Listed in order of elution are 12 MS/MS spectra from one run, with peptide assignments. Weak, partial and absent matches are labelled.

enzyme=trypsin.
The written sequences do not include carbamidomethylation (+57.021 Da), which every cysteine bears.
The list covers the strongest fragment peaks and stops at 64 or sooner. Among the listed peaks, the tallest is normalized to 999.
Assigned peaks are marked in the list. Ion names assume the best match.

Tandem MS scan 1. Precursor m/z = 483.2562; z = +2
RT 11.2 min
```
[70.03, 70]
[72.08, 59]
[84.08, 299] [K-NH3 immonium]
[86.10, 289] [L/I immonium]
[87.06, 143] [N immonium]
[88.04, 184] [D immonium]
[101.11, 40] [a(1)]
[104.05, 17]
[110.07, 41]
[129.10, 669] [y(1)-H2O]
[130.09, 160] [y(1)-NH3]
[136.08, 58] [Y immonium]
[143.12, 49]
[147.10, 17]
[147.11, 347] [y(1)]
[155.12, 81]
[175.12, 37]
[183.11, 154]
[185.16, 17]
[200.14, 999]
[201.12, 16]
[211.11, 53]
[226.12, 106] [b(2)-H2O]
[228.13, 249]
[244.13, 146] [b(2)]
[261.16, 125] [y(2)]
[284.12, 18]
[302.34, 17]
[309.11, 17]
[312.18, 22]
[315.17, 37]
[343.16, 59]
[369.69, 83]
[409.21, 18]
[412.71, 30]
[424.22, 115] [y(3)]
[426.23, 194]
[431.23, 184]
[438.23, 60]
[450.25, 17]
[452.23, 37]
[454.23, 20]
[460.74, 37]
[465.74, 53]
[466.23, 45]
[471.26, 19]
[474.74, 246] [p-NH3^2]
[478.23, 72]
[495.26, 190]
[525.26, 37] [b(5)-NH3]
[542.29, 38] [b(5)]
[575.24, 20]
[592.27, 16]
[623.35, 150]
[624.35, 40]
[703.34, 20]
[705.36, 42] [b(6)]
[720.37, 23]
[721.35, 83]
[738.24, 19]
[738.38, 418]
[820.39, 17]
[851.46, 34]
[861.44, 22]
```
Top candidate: KDIANYNK
Probability correct: 0.35
Runners-up: KDINAYNK (prob. 0.10); NISFNDKK (prob. 0.05)

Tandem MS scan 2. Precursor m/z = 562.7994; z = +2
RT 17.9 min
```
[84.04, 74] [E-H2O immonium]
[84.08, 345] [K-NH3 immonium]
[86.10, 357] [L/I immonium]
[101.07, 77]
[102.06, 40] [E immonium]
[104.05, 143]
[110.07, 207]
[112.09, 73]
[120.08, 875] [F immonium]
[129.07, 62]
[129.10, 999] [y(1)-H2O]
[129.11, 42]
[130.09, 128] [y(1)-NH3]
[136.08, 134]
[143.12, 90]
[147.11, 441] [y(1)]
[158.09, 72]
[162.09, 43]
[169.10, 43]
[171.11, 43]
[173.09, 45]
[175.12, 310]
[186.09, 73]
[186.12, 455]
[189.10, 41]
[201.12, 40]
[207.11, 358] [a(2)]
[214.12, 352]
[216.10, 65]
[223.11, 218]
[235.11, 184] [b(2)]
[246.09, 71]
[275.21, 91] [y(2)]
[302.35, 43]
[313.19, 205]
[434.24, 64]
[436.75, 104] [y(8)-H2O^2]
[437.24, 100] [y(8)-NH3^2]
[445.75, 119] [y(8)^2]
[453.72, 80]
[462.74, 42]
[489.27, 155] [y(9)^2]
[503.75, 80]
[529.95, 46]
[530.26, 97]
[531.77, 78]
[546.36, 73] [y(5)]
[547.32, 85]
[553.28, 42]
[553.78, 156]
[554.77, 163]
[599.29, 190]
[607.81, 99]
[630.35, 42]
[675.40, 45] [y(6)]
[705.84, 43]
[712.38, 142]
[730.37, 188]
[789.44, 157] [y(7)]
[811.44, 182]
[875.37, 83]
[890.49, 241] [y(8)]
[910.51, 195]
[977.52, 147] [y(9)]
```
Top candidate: FSTNESALKK
Probability correct: 0.95
Runners-up: -
PTMs: none
Elemental formula: C49H81N13O17
Calculated mass: 1123.5873 Da
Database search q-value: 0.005
Order not shown by the fragments: S6-L8

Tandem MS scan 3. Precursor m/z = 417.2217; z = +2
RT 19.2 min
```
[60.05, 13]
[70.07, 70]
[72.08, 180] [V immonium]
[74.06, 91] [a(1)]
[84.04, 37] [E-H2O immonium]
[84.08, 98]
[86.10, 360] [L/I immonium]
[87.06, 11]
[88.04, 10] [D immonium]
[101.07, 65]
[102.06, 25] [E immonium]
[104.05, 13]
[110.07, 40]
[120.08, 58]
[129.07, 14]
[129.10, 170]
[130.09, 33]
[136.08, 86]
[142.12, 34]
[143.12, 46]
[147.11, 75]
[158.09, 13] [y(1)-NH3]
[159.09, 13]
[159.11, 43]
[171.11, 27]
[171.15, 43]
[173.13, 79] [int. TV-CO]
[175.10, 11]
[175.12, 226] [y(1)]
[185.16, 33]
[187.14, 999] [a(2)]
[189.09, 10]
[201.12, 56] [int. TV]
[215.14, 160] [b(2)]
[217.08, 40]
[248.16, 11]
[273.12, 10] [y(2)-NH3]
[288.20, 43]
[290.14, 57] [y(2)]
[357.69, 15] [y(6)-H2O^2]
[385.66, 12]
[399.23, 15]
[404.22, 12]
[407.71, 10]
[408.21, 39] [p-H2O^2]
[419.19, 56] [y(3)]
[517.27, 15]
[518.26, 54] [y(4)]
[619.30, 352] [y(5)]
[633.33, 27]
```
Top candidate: TITVEDR
Probability correct: 0.85
Runners-up: -
PTMs: none
Elemental formula: C34H60N10O14
Calculated mass: 832.4290 Da
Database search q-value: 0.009
Order not shown by the fragments: T1-I2

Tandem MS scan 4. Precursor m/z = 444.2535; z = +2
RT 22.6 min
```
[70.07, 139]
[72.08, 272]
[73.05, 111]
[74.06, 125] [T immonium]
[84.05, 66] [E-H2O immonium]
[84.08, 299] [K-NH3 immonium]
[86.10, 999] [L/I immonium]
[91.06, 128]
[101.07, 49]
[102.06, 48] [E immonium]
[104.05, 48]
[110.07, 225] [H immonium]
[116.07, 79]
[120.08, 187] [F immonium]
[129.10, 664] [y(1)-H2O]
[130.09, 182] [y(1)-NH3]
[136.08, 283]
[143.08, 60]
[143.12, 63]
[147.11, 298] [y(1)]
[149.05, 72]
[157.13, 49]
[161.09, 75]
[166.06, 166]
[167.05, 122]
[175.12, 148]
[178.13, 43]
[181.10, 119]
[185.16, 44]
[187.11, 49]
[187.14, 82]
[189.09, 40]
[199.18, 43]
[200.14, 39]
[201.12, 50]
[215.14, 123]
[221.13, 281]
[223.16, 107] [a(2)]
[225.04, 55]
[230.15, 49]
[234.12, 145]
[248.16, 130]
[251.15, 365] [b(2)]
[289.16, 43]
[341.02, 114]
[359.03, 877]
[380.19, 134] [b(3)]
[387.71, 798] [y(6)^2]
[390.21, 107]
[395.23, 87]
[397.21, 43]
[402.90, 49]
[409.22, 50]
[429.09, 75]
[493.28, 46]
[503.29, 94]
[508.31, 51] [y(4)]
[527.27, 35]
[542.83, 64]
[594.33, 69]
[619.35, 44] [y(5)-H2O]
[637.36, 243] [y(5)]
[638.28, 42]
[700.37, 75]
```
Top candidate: LHETLFK
Probability correct: 0.85
Runners-up: -
PTMs: none
Elemental formula: C42H66N10O11
Calculated mass: 886.4913 Da
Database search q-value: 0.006
Protein's organism: Homo sapiens
Order not shown by the fragments: T4-F6

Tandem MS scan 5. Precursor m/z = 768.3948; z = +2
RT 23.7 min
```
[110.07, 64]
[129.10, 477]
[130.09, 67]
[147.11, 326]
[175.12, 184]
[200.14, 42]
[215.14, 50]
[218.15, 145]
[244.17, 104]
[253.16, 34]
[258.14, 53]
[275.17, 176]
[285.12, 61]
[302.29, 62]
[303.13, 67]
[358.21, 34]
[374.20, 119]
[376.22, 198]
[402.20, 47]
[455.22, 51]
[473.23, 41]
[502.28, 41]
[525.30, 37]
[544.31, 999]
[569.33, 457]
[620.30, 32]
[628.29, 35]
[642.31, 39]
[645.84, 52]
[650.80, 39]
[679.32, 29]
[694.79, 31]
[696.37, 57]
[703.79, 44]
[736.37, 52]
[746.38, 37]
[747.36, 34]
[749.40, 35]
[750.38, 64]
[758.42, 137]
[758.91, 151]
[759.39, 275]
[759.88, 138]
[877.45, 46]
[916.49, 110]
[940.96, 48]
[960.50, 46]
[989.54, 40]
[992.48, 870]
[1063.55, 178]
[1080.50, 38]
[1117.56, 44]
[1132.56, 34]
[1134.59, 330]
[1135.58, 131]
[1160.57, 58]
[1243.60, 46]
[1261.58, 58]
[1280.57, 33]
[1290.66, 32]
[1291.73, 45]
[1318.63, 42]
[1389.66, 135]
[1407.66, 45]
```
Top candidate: no confident match

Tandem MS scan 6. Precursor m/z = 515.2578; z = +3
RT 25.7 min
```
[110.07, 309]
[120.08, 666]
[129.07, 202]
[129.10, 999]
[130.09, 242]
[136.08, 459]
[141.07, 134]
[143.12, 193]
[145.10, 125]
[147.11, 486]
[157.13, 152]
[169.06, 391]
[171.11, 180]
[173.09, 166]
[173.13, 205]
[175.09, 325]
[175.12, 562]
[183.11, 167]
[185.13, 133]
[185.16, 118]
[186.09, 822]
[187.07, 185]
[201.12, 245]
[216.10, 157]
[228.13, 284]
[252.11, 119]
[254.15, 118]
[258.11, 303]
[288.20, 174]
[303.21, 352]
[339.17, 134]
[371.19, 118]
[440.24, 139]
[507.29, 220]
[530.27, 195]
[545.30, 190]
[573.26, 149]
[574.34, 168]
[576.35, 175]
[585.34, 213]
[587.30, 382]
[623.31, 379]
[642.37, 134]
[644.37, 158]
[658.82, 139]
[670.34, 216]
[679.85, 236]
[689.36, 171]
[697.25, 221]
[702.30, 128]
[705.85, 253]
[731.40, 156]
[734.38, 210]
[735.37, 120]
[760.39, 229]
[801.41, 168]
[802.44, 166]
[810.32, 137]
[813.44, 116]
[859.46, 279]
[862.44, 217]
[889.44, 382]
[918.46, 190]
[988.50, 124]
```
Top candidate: unknown

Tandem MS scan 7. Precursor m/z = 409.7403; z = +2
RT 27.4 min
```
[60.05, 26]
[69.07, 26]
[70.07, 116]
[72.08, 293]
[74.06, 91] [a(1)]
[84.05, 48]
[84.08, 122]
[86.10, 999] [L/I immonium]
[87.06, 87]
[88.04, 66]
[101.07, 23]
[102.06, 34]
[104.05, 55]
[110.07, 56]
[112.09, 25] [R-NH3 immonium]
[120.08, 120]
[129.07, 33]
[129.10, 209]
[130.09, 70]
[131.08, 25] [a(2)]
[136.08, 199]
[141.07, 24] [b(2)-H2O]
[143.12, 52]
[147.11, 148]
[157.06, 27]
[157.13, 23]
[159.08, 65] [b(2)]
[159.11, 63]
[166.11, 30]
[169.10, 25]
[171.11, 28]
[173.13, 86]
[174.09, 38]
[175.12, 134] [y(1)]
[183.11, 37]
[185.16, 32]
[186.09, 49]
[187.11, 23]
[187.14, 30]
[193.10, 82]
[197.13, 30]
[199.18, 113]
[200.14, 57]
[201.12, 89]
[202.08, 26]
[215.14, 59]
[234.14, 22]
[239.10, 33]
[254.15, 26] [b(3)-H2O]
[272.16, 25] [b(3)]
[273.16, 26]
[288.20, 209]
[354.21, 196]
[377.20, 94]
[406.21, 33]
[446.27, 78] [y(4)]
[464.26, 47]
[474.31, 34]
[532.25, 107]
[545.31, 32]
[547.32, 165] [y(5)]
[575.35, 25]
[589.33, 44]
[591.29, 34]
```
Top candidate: TGITGLTR
Probability correct: 0.45
Runners-up: -

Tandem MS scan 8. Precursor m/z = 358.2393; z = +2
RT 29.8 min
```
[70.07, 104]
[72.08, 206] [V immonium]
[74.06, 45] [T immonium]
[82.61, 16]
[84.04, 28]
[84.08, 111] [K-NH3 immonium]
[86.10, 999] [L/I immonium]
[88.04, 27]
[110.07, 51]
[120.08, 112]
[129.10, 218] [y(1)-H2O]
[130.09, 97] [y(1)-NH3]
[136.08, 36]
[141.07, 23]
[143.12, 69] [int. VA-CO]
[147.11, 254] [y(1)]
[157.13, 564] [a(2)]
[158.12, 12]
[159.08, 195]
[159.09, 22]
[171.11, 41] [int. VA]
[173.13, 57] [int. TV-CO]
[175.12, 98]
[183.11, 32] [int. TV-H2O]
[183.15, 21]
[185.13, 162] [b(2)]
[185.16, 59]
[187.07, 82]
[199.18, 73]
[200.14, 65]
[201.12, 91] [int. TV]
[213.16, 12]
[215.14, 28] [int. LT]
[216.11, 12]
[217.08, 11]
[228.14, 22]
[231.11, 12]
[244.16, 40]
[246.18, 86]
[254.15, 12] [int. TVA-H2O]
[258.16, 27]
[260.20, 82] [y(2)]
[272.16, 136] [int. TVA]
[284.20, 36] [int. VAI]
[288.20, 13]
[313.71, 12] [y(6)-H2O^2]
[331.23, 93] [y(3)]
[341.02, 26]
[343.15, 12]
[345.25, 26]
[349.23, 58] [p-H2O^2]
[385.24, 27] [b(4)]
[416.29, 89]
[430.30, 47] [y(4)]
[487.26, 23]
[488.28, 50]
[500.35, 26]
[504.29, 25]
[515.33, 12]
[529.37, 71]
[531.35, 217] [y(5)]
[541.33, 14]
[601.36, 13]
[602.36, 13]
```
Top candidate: ALTVAIK
Probability correct: 0.70
Runners-up: -

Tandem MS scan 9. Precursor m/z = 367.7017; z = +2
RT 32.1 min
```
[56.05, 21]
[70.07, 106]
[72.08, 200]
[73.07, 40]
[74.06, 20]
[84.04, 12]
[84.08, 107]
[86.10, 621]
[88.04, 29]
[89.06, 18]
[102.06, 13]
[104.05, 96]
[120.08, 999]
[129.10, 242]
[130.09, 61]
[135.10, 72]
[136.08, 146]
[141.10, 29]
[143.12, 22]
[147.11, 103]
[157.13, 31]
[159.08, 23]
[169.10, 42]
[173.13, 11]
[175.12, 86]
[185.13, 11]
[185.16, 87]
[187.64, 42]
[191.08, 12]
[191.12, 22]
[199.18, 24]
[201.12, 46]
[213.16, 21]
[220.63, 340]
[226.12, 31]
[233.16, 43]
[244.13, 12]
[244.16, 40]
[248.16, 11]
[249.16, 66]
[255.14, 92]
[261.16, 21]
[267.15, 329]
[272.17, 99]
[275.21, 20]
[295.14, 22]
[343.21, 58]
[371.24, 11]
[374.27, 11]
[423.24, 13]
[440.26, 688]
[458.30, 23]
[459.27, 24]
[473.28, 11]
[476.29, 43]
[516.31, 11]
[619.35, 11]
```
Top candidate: unknown

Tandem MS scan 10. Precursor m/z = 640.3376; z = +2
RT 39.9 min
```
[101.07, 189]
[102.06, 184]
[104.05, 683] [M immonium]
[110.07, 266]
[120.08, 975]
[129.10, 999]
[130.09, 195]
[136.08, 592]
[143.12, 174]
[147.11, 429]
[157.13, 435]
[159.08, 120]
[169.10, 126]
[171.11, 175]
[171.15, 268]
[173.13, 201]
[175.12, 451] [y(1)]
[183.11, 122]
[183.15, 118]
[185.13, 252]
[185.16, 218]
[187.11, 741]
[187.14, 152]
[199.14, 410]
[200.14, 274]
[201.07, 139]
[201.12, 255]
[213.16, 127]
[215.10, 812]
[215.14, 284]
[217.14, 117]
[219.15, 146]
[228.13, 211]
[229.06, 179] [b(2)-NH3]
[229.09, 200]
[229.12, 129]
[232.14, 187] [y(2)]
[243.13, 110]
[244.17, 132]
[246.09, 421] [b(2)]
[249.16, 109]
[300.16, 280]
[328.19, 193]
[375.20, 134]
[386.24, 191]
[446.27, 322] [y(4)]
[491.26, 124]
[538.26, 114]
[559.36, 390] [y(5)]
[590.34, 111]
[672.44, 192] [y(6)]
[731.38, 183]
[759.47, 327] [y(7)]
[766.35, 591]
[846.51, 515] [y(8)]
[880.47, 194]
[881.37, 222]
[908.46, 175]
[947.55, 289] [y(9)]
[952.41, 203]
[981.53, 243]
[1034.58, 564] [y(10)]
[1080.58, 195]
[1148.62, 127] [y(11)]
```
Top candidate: MNSTSSIITIGR
Probability correct: 0.99
Runners-up: -
PTMs: none
Elemental formula: C52H94N16O19S
Calculated mass: 1278.6602 Da
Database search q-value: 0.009
Order not shown by the fragments: T9-I10
Another precursor seems to contribute: DVLADPMYNNK/2 at m/z 640.30, with 147.11 [y(1)], 215.10 [b(2)], 375.20 [y(3)], 538.26 [y(4)], 766.35 [y(6)], 952.41 [y(8)]

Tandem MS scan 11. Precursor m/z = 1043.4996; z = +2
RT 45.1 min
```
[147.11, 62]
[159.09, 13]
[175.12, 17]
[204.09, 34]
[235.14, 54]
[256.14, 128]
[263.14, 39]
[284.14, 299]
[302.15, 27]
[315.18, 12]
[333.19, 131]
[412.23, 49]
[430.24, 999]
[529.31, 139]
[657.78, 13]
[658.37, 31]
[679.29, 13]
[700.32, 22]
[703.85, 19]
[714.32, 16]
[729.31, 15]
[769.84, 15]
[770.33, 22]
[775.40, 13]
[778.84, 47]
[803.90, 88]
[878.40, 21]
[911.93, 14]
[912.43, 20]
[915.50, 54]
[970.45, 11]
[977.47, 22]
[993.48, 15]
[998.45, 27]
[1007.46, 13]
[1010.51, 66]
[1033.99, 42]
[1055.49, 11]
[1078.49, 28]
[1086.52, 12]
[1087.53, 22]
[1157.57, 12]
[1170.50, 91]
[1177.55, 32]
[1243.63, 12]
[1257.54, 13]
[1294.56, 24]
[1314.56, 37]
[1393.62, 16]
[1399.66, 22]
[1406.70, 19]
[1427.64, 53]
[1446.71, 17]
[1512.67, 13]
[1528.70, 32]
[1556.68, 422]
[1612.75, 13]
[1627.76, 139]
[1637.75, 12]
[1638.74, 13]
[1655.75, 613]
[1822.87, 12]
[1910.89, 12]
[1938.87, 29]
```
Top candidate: unassigned

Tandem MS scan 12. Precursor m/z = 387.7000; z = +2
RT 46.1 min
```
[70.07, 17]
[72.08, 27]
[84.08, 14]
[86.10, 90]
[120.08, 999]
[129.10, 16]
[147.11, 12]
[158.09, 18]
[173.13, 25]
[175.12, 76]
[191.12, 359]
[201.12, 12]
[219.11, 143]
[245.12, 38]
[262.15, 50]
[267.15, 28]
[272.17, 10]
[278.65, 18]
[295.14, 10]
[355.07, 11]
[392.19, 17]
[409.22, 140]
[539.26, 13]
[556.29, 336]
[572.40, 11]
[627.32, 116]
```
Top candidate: unknown